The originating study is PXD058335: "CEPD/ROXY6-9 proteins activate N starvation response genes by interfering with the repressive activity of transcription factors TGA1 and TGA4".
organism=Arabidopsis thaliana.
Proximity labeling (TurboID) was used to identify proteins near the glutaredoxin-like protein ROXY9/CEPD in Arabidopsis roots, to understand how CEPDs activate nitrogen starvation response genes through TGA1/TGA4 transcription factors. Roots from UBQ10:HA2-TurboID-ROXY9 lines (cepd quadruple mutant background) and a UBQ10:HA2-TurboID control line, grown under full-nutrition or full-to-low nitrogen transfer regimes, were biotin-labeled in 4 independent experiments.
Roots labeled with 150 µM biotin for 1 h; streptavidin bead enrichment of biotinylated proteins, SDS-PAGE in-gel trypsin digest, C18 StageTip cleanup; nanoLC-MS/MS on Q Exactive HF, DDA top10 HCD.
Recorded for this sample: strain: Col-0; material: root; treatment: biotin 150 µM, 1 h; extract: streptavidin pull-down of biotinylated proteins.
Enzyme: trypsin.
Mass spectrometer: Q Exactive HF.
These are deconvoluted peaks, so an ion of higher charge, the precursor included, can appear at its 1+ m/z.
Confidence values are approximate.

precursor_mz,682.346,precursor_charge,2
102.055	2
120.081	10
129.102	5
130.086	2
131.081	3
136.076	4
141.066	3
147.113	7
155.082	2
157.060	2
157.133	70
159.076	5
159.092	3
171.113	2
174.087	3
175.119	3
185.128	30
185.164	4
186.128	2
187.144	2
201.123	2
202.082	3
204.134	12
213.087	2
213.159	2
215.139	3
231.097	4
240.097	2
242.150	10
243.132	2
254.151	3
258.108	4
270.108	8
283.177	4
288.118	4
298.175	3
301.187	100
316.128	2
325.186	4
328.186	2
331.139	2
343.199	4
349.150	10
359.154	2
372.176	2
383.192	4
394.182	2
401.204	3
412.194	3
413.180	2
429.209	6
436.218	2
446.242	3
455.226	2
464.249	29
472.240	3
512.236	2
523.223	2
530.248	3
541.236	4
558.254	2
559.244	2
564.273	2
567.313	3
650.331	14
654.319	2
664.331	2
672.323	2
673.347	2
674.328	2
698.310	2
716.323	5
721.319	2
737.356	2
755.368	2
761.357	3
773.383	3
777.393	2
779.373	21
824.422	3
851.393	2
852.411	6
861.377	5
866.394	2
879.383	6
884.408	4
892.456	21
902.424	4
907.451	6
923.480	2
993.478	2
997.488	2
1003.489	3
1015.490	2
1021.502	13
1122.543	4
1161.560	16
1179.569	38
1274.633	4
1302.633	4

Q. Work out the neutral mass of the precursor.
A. The value is 1362.677 Da, the product of (m/z − 1.00728) and 2.

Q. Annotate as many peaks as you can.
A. 102.055 = immonium E | 129.102 = y1-18 | 130.086 = y1-17 | 131.081 = int. GT-28 | 136.076 = immonium Y | 141.066 = int. GT-18 | 147.113 = y1 | 155.082 = int. PG | 157.133 = a2 | 159.076 = int. GT | 159.092 = immonium W | 171.113 = int. LG | 185.128 = b2 | 204.134 = y2 | 213.087 = int. TE-18 | 215.139 = int. EI-28 | 231.097 = int. TE | 242.150 = b3 | 243.132 = int. EI | 270.108 = int. GTE-18 | 283.177 = y3-18 | 288.118 = int. GTE | 301.187 = y3 | 316.128 = int. EW | 325.186 = b4-18 | 343.199 = b4 | 372.176 = int. EIE | 401.204 = int. LGTE | 446.242 = y4-18 | 464.249 = y4 | 472.240 = b5 | 558.254 = int. EIEW | 567.313 = b6-18 | 650.331 = y5 | 673.347 = precursor-18(2+) | 761.357 = y6-18 | 779.373 = y6 | 892.456 = y7 | 1003.489 = y8-18 | 1021.502 = y8 | 1122.543 = y9 | 1161.560 = y10-18 | 1179.569 = y10 | 1274.633 = y11-18

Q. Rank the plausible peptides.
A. ALGTEIEWYPGK (secure)

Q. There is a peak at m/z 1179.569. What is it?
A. m/z 1179.569 is identified as y10, representing the last 10 residues (GTEIEWYPGK), charge 1+.